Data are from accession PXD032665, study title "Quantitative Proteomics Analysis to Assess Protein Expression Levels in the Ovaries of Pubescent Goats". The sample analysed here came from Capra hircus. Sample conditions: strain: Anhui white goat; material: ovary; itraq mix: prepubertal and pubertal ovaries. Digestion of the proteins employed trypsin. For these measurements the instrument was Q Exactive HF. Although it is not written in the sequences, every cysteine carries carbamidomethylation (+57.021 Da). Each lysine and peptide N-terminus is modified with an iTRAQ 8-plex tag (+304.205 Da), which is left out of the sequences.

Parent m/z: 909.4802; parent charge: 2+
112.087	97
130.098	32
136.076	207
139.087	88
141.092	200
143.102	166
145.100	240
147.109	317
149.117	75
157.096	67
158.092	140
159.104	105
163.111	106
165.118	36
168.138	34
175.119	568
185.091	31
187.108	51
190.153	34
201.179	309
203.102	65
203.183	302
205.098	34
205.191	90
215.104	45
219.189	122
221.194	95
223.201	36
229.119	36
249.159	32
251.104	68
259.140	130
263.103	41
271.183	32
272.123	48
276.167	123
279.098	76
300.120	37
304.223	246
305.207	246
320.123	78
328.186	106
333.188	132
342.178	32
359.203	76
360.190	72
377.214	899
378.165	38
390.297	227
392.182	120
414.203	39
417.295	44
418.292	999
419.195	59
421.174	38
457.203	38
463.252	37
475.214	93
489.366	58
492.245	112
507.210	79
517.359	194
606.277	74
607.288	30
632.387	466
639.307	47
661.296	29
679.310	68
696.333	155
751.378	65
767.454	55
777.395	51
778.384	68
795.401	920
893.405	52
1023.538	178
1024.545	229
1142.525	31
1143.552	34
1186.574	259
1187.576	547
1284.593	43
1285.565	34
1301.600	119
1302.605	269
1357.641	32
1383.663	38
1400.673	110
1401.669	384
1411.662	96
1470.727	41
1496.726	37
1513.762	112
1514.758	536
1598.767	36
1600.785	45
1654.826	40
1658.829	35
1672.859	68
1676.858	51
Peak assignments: y1 = 175.119; y2 = 276.167; y3 = 377.214; y4 = 492.245; y5 = 639.307; y6 = 696.333; y7 = 795.401; y10 = 1186.574; y11 = 1301.600; y12 = 1400.673; b1 = 418.292; b2 = 517.359; b3 = 632.387; y1-NH3 = 158.092; y2-NH3 = 259.140; y3-H2O = 359.203; y3-NH3 = 360.190; y4-NH3 = 475.214; y6-NH3 = 679.310; y7-H2O = 777.395; y7-NH3 = 778.384; y8-NH3 = 893.405; y11-NH3 = 1284.593; y12-NH3 = 1383.663; a1 = 390.297; a2 = 489.366; internal-VG = 157.096; internal-TT-H2O = 185.091; internal-VD-CO = 187.108; internal-TT = 203.102; internal-GF = 205.098; internal-VD = 215.104; internal-LD = 229.119; internal-DY-CO = 251.104; internal-FD = 263.103; internal-DVG = 272.123; internal-DY = 279.098; internal-GFD = 320.123; internal-LDV = 328.186; internal-VDY = 378.165; internal-DYL = 392.182; internal-DVGF = 419.195; internal-GFDT = 421.174; internal-DYLD = 507.210; immonium R-NH3 = 112.087; immonium Y = 136.076
ID: LVDYLDVGFDTTR [99%]
Modified residues: only the fixed ones
Chemical formula: C75[13C]7H128N19[15N]O26
Monoisotopic mass: 1816.9514 Da
Explained intensity: 54%
Cleavages seen: 10 of 12
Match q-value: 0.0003